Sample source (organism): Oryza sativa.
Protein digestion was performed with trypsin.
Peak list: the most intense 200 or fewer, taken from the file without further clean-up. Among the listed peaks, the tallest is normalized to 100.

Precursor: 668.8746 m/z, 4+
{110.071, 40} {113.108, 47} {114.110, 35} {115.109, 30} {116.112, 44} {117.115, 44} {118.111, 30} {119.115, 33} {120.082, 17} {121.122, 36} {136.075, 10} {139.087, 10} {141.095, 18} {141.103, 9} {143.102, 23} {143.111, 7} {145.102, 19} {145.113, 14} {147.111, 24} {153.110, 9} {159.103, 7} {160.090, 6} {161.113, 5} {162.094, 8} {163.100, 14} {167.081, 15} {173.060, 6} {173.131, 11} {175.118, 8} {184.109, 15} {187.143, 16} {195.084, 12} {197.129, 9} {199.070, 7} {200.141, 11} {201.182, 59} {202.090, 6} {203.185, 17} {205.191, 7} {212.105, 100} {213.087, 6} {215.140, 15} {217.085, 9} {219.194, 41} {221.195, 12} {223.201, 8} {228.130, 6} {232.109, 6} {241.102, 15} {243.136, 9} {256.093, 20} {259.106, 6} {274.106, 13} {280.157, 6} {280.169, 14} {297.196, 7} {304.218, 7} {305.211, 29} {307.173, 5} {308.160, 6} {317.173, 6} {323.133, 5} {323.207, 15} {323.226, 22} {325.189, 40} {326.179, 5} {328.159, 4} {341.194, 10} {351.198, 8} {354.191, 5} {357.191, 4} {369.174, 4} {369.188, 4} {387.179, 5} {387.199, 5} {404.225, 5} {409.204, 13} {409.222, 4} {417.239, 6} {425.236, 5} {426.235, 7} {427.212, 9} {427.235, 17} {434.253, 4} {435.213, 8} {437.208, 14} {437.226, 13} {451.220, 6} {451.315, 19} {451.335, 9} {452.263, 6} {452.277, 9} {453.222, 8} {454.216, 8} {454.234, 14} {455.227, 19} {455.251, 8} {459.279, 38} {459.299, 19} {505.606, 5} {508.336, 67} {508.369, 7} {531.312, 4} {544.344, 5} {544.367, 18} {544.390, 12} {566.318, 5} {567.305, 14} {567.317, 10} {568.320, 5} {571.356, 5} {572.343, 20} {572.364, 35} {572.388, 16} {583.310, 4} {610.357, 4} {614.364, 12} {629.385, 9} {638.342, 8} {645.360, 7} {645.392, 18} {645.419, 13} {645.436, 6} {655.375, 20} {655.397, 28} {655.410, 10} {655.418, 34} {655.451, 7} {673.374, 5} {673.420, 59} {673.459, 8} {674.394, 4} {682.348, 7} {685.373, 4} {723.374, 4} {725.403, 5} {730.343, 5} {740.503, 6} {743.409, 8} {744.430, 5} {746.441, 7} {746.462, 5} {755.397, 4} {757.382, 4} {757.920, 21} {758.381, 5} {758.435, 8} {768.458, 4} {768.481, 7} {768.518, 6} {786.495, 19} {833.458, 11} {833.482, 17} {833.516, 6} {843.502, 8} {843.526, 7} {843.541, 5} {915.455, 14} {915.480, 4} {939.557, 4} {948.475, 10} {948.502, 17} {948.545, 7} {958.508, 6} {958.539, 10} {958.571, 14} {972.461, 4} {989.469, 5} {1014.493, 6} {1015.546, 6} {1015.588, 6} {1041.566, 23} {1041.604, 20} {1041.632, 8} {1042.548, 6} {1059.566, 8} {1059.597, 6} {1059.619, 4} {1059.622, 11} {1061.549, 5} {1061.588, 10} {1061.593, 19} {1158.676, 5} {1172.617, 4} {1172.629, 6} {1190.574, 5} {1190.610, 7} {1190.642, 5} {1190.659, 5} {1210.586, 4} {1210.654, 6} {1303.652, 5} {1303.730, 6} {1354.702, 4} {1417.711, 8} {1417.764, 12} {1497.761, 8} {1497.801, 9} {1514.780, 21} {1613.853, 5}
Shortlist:
1. [iTRAQ8plex]-PGLTIGDTVPNLELDSTHGK[iTRAQ8plex]: high, 99%
Modifications: an iTRAQ 8-plex tag on the N-terminus and an iTRAQ 8-plex tag on K20; Chemical formula: C103[13C]14H194N30[15N]2O38; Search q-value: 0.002; Order not fixed by the main ion series: P1-G2
Peak labels:
451.315  y1+
508.336  y2+
645.392  y3+
323.207  y3++
746.441  y4+
833.482  y5+
417.239  y5++
948.502  y6+
1061.588  y7+
1190.642  y8+
1303.730  y9+
1417.764  y10+
1514.780  y11+
757.920  y11++
505.606  y11+++
1613.853  y12+
915.480  y14++
459.279  b2+
572.364  b3+
673.420  b4+
786.495  b5+
843.526  b6+
958.539  b7+
1059.597  b8+
1158.676  b9+
1172.617  y8-H2O+
1497.801  y11-NH3+
1042.548  y17-NH3++
655.410  b4-H2O+
768.481  b5-H2O+
1041.604  b8-H2O+
544.367  a3+
645.419  a4+
110.071  H immonium
305.211  intact tag
113.108  reporter
114.110  reporter
115.109  reporter
116.112  reporter
117.115  reporter
118.111  reporter
119.115  reporter
121.122  reporter